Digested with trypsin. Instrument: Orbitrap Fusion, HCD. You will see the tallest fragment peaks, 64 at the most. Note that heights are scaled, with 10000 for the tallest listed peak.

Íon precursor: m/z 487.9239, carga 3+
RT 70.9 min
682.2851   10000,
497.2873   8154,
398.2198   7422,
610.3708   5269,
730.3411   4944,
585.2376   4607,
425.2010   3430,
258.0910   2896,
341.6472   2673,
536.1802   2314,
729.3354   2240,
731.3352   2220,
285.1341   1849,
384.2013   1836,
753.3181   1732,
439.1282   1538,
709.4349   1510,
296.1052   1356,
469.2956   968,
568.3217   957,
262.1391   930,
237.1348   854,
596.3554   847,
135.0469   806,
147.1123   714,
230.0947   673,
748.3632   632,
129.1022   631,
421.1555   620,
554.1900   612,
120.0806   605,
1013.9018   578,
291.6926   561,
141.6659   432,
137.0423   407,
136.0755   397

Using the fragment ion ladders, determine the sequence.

Neutral mass 1460.750 Da (precursor m/z 487.9239, 3+).

y ladder as read from the C-terminus, with water plus a proton (19.018) as the base:
y1 147.1123: +128.0945 = K
y2 262.1391: +115.0268 = D
y3 425.2010: +163.0619 = Y
y4 585.2376: +160.0366 = C(+57.02)
y5 682.2851: +97.0475 = P
y6 753.3181: +71.0330 = A
Step from the last y ion to MH+: 708.44 = an open gap

We read the b series from the N-terminus, starting from a proton (1.007):
b? 398.2198: +397.2125 = an open gap
b? 497.2873: +99.0675 = V
b? 610.3708: +113.0835 = L/I
b? 709.4349: +99.0641 = V

These steps get as far as [397.2125 Da]VLVAPC(cam)YDK, leaving the gaps open. I and L are not distinguished.

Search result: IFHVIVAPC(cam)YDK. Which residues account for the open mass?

397.2125: IFH, 397.211 by calculation
The peptide's calculated mass is 1460.749 Da.

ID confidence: secure
Fragment ions:
- y5, 682.2851
- b4, 497.2873
- b3, 398.2198
- b5, 610.3708
- y4, 585.2376
- y3, 425.2010
- internal PC(cam), 258.0910
- y5 2+, 341.6472
- internal PC(cam)YD, 536.1802
- internal FH, 285.1341
- internal FHV, 384.2013
- y6, 753.3181
- internal C(cam)YD, 439.1282
- b6, 709.4349
- y2, 262.1391
- internal HV, 237.1348
- y1, 147.1123
- internal PC(cam)-CO, 230.0947
- y1-H2O, 129.1022
- internal PC(cam)Y, 421.1555
- imm(F), 120.0806
- imm(Y), 136.0755